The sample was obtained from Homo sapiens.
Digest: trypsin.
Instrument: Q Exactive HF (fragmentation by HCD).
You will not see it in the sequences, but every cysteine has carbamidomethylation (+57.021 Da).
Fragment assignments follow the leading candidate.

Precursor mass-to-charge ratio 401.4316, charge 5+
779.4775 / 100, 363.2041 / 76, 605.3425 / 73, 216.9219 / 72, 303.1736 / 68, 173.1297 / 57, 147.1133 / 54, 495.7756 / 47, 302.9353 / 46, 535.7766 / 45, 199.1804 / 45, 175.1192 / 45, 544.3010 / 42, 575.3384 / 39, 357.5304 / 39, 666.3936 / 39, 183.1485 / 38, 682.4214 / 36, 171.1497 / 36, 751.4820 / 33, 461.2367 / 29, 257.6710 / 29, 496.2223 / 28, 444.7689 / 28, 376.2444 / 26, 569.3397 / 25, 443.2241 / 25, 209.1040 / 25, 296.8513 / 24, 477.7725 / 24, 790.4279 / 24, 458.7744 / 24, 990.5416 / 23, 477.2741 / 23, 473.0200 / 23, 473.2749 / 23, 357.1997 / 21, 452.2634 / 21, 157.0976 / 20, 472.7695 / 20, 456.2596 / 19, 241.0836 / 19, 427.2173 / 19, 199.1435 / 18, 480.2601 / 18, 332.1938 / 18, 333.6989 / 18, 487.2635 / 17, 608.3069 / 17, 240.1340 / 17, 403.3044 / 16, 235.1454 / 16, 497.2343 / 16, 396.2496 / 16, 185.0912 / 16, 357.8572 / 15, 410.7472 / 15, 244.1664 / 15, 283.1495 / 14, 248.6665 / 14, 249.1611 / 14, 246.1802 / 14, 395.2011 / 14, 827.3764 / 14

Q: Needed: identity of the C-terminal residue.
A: Lysine, K.

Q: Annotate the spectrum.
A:
147.1133	y1
183.1485	a2
257.6710	y4-H2O²⁺
333.6989	b6²⁺
363.2041	y9³⁺
403.3044	y3
427.2173	int(PSLE)
452.2634	y7²⁺
456.2596	int(LARD)
458.7744	b8²⁺
487.2635	y8-NH3²⁺
495.7756	y8²⁺
544.3010	y9²⁺
666.3936	b6
751.4820	a7
779.4775	b7
790.4279	y6
990.5416	y8

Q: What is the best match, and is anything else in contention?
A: PLARDLLHPSLEEEKKK [secure, 99%]

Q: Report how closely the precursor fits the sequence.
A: m/z calculated: 401.4315. Resulting error: +0.2 ppm.

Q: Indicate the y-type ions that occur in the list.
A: y1, y3, y6, y7, y8 and y9.

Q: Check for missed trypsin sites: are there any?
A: 3 left uncut: after R4, K15 and K16.

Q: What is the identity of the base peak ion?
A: m/z 779.4775 is b7: the first 7 residues (PLARDLL), charge 1+.